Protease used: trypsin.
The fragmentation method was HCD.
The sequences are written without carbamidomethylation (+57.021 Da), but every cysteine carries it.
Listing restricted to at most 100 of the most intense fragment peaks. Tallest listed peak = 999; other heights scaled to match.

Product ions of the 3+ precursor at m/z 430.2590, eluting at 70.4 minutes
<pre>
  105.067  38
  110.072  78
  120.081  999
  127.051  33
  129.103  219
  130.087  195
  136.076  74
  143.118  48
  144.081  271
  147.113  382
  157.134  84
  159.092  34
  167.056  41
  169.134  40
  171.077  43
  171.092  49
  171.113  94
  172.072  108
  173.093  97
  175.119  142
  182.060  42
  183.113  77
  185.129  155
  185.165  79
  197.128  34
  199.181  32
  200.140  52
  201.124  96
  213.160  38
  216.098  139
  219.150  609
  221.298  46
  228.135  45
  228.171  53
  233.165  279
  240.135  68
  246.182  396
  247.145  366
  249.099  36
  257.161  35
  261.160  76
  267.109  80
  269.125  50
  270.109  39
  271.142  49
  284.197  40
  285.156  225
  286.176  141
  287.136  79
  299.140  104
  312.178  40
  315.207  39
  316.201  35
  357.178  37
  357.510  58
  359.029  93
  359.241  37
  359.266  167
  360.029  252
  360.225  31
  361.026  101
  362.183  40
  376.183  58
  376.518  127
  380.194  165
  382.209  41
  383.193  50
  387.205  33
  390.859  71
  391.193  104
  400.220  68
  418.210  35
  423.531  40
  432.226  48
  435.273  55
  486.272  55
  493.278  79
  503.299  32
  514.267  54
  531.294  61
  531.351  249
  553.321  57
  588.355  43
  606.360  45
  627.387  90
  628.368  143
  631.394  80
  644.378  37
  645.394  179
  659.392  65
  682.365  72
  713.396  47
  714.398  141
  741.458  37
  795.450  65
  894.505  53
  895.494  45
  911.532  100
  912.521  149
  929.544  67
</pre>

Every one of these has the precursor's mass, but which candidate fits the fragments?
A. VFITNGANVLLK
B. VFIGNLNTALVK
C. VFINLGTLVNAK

VFIGNLNTALVK, labeled B. Matched b and y ion counts: 4 for A, 10 for B and 6 for C.

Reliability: 90%
Other possibilities: VFIGNLNTAIVK (confidence 10%)
Matched peaks, taking the likeliest candidate: 120.081 -> Imm-F, 129.103 -> y1-H2O, 130.087 -> y1-NH3, 143.118 -> internal-IG-CO, 147.113 -> y1, 157.134 -> internal-AL-CO, 171.113 -> internal-IG, 172.072 -> internal-GN, 173.093 -> internal-TA, 185.129 -> internal-AL, 185.165 -> internal-LV-CO, 200.140 -> internal-NL-CO, 213.160 -> internal-LV, 216.098 -> internal-NT, 219.150 -> a2, 228.135 -> internal-NL, 228.171 -> y2-H2O, 233.165 -> internal-FI-CO, 246.182 -> y2, 247.145 -> b2, 261.160 -> internal-FI, 269.125 -> internal-NTA-H2O, 284.197 -> internal-ALV, 285.156 -> internal-IGN, 286.176 -> internal-TAL, 287.136 -> internal-NTA, 359.266 -> y3, 360.225 -> b3, 400.220 -> internal-LNTA, 432.226 -> internal-FIGN, 503.299 -> a5, 514.267 -> b5-NH3, 531.294 -> b5, 531.351 -> y5, 627.387 -> y6-H2O, 628.368 -> y6-NH3, 644.378 -> b6, 645.394 -> y6, 741.458 -> y7-NH3, 911.532 -> y9-H2O, 912.521 -> y9-NH3, 929.544 -> y9